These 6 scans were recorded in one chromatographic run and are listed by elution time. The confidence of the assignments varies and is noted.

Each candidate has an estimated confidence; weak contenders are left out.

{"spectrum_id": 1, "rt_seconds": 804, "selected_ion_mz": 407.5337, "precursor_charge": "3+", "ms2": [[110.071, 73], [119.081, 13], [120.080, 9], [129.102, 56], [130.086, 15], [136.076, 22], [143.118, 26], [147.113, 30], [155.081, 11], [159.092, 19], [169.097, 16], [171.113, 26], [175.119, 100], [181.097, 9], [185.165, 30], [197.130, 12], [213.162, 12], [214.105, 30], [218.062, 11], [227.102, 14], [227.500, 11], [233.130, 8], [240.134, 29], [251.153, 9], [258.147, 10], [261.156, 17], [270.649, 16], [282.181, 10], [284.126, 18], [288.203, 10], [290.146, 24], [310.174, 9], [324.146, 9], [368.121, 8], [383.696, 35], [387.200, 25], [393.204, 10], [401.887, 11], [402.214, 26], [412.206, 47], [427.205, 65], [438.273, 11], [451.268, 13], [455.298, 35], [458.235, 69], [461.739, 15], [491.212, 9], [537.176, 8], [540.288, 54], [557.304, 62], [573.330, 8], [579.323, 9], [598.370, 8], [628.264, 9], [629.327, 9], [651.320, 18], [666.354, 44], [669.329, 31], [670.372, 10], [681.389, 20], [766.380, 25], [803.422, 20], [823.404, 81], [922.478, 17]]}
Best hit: TC[Carbamidomethyl]GVHSQYLR
Reliability: 99%
Not ruled out: n/a
Modifications: carbamidomethylation on C2; Monoisotopic mass: 1219.5768 Da; Share of listed intensity explained: 21%; Backbone bonds with an ion: 6 of 9
Peak identities:
mz,ion
110.071,Imm-H
136.076,Imm-Y
175.119,y1
288.203,y2
393.204,y6-H2O²⁺
402.214,y6²⁺
451.268,y3
579.323,y4
666.354,y5
803.422,y6

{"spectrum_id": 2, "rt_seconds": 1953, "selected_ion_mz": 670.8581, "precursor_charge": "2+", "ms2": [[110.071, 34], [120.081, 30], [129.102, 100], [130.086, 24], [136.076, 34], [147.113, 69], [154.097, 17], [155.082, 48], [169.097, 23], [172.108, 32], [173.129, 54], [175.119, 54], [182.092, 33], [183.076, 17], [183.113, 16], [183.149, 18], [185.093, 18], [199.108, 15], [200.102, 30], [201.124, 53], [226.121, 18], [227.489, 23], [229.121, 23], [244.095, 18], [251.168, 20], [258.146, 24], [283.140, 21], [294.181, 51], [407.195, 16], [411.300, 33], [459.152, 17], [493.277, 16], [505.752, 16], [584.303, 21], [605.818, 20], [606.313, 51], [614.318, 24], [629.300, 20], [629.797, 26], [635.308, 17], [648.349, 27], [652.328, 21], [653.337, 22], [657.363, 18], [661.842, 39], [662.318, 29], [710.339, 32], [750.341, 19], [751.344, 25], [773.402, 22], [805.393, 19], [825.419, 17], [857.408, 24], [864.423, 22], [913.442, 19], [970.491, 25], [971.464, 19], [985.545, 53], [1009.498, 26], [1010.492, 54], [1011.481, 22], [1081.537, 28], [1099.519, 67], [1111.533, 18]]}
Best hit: IKELFPEDSLK, carrying a sodium ion in place of a proton (+21.982 Da) at an undetermined site
Reliability: 90%
Not ruled out: n/a
Peak identities:
mz,ion
120.081,Imm-F
129.102,y1-H2O
130.086,y1-NH3
147.113,y1
614.318,y10²⁺
710.339,y6
857.408,y7
970.491,y8
1081.537,b9

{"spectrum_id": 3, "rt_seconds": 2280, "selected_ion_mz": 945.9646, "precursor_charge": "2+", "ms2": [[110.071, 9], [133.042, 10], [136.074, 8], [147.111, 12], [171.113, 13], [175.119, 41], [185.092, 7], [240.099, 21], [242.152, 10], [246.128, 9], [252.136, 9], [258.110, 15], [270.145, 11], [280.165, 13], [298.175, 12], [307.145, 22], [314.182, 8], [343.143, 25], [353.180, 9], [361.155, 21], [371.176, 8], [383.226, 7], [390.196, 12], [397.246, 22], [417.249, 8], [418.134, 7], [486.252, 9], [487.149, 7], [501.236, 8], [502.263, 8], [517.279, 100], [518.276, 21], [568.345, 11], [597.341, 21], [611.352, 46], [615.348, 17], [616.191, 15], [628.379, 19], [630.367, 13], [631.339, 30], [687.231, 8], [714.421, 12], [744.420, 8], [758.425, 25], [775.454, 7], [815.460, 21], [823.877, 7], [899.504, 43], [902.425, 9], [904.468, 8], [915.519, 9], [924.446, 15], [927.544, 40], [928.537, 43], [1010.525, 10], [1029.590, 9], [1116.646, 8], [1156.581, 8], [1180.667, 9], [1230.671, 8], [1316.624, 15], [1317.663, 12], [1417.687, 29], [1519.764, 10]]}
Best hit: EQLDSSNSTIAILQNEK selected as M+1
Reliability: 70%
Not ruled out: EQLDSSN[Deamidated]STIAILQNEK, 10%
Peak identities, assuming the first:
mz,ion
147.111,y1
240.099,b2-H2O
258.110,b2
353.180,b3-H2O
390.196,y3
501.236,y4-NH3
631.339,y5
744.420,y6
815.460,y7
928.537,y8
1029.590,y9
1116.646,y10
1230.671,y11
1519.764,y14

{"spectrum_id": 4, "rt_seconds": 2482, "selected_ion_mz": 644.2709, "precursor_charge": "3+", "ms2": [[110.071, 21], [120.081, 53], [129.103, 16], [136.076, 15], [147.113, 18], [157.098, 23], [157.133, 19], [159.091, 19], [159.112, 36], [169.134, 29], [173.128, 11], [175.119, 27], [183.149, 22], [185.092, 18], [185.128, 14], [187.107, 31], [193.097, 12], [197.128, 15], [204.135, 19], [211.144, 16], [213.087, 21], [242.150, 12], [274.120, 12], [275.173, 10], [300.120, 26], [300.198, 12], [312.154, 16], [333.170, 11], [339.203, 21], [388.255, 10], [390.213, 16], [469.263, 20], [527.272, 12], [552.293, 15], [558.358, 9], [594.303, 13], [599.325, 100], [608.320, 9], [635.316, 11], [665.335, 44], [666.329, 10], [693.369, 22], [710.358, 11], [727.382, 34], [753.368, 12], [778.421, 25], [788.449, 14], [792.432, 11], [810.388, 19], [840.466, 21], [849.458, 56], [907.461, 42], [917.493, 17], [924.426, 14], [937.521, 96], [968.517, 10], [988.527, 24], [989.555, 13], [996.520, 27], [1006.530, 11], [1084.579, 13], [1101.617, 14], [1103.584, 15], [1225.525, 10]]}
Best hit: SPDWGYDGENGPEHWGK
Reliability: 99%
Not ruled out: n/a
Modifications: none; Monoisotopic mass: 1929.7918 Da; Share of listed intensity explained: 21%; Backbone bonds with an ion: 10 of 16; Cleavage: one end was not made by the enzyme
Peak identities:
mz,ion
110.071,Imm-H
129.103,y1-H2O
136.076,Imm-Y
147.113,y1
157.098,a2
159.091,Imm-W
185.092,b2
187.107,y2-NH3
204.135,y2
300.120,b3
390.213,y3
527.272,y4
753.368,y6
810.388,y7
924.426,y8
1225.525,y11

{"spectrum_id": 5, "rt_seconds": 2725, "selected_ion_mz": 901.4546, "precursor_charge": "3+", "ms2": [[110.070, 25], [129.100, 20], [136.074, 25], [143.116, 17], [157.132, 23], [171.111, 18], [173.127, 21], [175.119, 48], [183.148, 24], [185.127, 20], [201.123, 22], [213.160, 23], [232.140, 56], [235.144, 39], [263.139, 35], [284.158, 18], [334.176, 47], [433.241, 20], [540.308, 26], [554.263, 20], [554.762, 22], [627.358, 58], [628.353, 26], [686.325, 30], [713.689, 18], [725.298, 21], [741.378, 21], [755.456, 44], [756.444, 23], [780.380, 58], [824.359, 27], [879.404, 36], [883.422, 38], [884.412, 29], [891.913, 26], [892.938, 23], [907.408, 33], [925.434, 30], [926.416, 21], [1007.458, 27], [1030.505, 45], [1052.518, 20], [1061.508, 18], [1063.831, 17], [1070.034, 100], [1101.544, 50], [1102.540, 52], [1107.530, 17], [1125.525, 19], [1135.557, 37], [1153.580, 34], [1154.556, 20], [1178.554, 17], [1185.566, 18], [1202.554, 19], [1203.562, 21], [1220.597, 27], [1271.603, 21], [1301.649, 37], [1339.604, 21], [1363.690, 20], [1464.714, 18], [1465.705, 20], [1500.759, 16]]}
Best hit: not identified

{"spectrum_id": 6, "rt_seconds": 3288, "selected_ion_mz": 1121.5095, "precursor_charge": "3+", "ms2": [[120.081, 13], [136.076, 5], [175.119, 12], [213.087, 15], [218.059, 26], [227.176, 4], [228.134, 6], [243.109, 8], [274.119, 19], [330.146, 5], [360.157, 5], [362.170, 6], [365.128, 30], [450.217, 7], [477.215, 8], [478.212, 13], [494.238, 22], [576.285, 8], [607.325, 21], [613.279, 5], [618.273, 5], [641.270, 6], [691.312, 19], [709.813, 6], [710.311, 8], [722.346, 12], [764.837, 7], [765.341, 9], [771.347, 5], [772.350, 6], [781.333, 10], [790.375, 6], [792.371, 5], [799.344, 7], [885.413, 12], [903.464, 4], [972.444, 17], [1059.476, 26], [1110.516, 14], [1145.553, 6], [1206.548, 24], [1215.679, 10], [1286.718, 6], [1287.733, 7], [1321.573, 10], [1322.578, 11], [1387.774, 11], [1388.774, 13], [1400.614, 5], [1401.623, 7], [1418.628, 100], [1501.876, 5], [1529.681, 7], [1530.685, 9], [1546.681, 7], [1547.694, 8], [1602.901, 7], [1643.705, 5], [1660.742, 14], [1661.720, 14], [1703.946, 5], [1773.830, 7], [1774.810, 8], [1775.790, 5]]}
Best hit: GC[Carbamidomethyl]FLYGTPTMFVDVLNQPDFSSYDISTMR selected as M+1
Reliability: 75%
Not ruled out: GC[Carbamidomethyl]FLYGTPTMFVDVLN[Deamidated]QPDFSSYDISTMR, 20%
Peak identities, assuming the first:
mz,ion
120.081,Imm-F
136.076,Imm-Y
175.119,y1
213.087,internal PD
218.059,b2
228.134,internal LN
243.109,internal NQ
330.146,internal PTM
360.157,internal PDF
362.170,internal FVD
365.128,b3
450.217,a4
477.215,y4-NH3
478.212,b4
494.238,y4
576.285,internal PTMFV
607.325,y5
613.279,a5
641.270,b5
691.312,internal PTMFVD
709.813,y12²⁺
710.311,y12²⁺ isotope
722.346,y6
764.837,y13-H2O²⁺
765.341,y13-NH3²⁺
771.347,a7
772.350,a7 isotope
781.333,b7-H2O
799.344,b7
885.413,y7
972.444,y8
1059.476,y9
1206.548,y10
1321.573,y11
1322.578,y11 isotope
1400.614,y12-H2O
1401.623,y12-H2O isotope
1418.628,y12
1546.681,y13
1547.694,y13 isotope
1643.705,y14-NH3
1660.742,y14

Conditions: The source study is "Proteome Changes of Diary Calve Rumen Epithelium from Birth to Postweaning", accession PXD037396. Species of origin: Bos taurus. The protease used was trypsin. The peptide ions were fragmented by HCD; the mass spectrometer was Q Exactive HF.